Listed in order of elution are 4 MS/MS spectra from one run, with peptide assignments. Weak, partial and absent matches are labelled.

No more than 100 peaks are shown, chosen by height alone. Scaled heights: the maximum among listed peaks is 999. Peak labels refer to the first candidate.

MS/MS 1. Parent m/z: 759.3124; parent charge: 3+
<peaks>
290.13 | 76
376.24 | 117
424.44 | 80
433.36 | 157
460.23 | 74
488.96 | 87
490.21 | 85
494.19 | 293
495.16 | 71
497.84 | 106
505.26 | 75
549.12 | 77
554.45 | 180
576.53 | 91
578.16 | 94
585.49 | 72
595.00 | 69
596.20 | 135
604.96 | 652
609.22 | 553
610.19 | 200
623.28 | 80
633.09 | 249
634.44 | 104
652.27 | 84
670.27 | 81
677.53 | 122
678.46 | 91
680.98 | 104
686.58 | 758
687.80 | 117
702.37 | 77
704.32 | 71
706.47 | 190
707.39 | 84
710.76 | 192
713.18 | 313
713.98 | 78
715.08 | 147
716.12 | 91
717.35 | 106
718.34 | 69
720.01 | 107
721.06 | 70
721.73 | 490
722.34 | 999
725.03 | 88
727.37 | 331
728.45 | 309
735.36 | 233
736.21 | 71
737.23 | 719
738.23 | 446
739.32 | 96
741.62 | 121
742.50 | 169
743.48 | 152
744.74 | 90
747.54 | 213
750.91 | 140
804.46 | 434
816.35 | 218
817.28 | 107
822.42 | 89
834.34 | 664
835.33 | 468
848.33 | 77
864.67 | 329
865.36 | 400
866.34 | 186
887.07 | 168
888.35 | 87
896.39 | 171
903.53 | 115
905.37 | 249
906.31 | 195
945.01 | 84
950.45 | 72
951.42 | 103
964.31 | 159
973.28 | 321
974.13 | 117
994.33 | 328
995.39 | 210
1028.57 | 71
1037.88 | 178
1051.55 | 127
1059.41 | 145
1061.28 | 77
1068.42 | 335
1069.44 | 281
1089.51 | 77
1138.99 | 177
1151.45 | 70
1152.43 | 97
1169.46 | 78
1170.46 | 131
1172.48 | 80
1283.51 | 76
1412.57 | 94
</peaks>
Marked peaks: 290.13 = y2, 494.19 = y4, 609.22 = y5, 737.23 = y6, 865.36 = y7, 433.36 = y7^2+, 994.33 = y8, 497.84 = y8^2+, 554.45 = y9^2+, 604.96 = y10^2+, 686.58 = y11^2+, 721.73 = y12^2+, 864.67 = y14^2+, 973.28 = y16^2+, 549.12 = b5, 735.36 = b6, 905.37 = b8, 1068.42 = b9, 1169.46 = b10, 585.49 = b10^2+, 706.47 = b12^2+, 1051.55 = b18^2+, 848.33 = y7-NH3, 1089.51 = y9-H2O, 1028.57 = y17-H2O^2+, 816.35 = b7-H2O, 1151.45 = b10-H2O, 834.34 = b7 or b14^2+, 495.16 = y4 isotope, 610.19 = y5 isotope, 736.21 = b6 isotope, 738.23 = y6 isotope, 817.28 = b7-H2O isotope, 866.34 = y7 isotope, 995.39 = y8 isotope, 1069.44 = b9 isotope
Sequence: DSEGC[+57.0215]WVAYTLEQQDGM[+15.9949]DR
How sure: firm
Competing matches: none
Calculated mass: 2274.9158 Da; Explained intensity: 50%; Protein's organism: Homo sapiens; Order not fixed by the main ion series: D1-E3, G4-C5, G16-M17

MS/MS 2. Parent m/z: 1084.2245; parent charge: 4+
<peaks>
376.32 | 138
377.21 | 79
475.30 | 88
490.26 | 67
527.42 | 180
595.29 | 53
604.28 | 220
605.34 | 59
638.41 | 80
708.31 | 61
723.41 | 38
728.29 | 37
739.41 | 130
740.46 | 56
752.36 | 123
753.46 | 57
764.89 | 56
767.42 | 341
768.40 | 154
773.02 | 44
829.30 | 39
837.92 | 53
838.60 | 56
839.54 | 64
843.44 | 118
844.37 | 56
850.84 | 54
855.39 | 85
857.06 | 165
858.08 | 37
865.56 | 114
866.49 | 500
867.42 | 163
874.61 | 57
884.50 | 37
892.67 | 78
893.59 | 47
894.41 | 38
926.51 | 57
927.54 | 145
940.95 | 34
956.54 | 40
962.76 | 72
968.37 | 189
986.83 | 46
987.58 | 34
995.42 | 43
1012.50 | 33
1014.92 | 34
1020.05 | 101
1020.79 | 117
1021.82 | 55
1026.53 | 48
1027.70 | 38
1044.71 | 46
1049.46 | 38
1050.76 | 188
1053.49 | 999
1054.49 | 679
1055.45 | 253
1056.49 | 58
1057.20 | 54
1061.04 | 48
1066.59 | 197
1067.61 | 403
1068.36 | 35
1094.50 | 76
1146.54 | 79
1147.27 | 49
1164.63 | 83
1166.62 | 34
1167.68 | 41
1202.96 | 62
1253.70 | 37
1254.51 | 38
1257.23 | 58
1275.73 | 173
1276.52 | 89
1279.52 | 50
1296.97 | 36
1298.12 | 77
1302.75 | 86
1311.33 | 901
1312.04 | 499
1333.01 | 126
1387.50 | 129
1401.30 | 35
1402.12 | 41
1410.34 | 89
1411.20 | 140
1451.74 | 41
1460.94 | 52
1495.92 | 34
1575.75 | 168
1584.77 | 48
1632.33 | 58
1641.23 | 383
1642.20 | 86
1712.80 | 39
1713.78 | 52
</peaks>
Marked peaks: 728.29 = y5, 843.44 = y6, 956.54 = y7, 1053.49 = y8, 527.42 = y8^2+, 1253.70 = y10, 1712.80 = y14, 857.06 = y14^2+, 1146.54 = b18^2+, 1275.73 = b20^2+, 1311.33 = b21^2+, 1410.34 = b23^2+, 1333.01 = b33^3+, 844.37 = y6 isotope, 1054.49 = y8 isotope
Sequence: [+229.1629]-HTEDREEGMDVEEGEM[+15.9949]GDEEAPTTC[+57.0215]SIPIDYNLYR as its M+1 isotope
How sure: good
Competing matches: [+229.1629]-HTEDREEGM[+15.9949]DVEEGEMGDEEAPTTC[+57.0215]SIPIDYNLYR as its M+1 isotope [speculative]
Too few site-determining ions to place the modification firmly.
Calculated mass: 4331.8620 Da; Explained intensity: 31%; Protein's organism: Homo sapiens; Order not fixed by the main ion series: H1-D18, P22-T23, T24-C25, S26-I27, Y31-L33, Y34-R35

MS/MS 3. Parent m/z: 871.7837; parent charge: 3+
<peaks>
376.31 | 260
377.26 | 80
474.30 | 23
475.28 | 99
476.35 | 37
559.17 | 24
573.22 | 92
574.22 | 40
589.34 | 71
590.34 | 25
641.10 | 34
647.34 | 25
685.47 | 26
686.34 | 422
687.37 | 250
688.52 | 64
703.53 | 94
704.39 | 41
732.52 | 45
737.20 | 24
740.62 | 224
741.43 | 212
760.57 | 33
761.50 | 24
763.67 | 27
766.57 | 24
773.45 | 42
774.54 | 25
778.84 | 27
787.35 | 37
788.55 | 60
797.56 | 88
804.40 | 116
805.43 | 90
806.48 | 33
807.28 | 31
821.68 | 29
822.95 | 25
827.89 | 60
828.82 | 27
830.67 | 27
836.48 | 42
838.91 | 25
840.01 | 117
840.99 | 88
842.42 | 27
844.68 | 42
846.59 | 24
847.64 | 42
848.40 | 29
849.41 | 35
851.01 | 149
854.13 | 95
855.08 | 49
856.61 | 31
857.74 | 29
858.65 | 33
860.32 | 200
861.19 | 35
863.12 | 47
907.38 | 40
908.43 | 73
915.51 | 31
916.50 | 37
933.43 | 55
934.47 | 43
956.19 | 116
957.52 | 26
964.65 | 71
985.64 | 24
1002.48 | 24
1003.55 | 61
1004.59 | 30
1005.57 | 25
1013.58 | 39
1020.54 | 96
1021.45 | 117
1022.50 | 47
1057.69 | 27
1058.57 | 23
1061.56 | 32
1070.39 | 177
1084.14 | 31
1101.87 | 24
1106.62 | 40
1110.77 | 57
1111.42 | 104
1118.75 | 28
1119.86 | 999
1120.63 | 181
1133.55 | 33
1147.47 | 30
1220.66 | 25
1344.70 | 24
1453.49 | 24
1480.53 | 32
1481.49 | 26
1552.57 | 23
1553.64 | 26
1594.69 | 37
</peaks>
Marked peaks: 376.31 = y1, 475.28 = y2, 589.34 = y3, 703.53 = y4, 804.40 = y5, 933.43 = y6, 1020.54 = y7, 1133.55 = y8, 1021.45 = y16^2+, 474.30 = b2, 573.22 = b3, 686.34 = b4, 957.52 = b7, 740.62 = b11^2+, 797.56 = b12^2+, 956.19 = b15^2+, 1119.86 = b18^2+, 915.51 = y6-H2O, 1002.48 = y7-H2O, 1070.39 = y17^2+ or b17^2+, 377.26 = y1 isotope, 476.35 = y2 isotope, 574.22 = b3 isotope, 590.34 = y3 isotope, 704.39 = y4 isotope
Sequence: [+229.1629]-DEVLPSSTC[+57.0215]N[+0.9840]FLSETNNVK[+229.1629]
How sure: fair
Competing matches: [+229.1629]-DEVLPSSTC[+57.0215]NFLSETNNVK[+229.1629] as its M+1 isotope [speculative]
The extra dalton could be deamidation or an isotope peak.
Protein's organism: Homo sapiens

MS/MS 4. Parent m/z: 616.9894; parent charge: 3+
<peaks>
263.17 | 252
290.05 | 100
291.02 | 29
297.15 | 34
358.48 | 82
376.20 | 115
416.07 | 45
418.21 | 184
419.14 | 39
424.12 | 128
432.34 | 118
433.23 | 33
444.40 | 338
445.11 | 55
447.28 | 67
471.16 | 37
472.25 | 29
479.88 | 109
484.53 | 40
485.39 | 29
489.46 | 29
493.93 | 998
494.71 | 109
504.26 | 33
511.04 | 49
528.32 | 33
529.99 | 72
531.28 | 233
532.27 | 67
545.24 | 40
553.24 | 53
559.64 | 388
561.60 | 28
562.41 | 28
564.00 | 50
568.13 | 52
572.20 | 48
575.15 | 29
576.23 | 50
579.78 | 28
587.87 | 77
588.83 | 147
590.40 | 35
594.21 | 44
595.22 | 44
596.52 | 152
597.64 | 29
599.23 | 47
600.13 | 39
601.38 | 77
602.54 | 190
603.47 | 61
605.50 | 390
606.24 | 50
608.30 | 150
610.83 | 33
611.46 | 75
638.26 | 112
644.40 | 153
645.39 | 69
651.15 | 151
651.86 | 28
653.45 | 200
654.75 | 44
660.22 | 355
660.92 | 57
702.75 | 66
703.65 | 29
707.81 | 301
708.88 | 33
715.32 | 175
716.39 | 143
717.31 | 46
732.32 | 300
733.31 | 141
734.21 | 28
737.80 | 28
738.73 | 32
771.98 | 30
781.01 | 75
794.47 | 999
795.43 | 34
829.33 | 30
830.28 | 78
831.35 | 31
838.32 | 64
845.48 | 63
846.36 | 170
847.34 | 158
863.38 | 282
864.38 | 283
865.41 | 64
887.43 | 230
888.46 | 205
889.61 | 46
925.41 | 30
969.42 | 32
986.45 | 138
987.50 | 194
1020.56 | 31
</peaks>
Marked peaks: no ion series assigned
Sequence: not identified

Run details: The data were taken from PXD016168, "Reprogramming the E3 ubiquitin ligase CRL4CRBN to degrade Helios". Sample origin: Homo sapiens. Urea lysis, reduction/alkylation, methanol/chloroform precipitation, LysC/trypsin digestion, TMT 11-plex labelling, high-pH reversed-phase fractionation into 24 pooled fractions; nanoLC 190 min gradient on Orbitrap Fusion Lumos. Conditions of this sample: run type: fraction series; strain: Jurkat; material: cells; health: T-cell acute lymphoblastic leukemia cell line; time: 4 hours; tmt channels: vehicle (DMSO) x3, ALV1 1 µM, ALV2 1 µM; fraction: 2. Proteins were proteolysed with trypsin. Instrument and fragmentation method: Orbitrap Fusion Lumos, CID. Fragment m/z values are accurate only to about 0.5.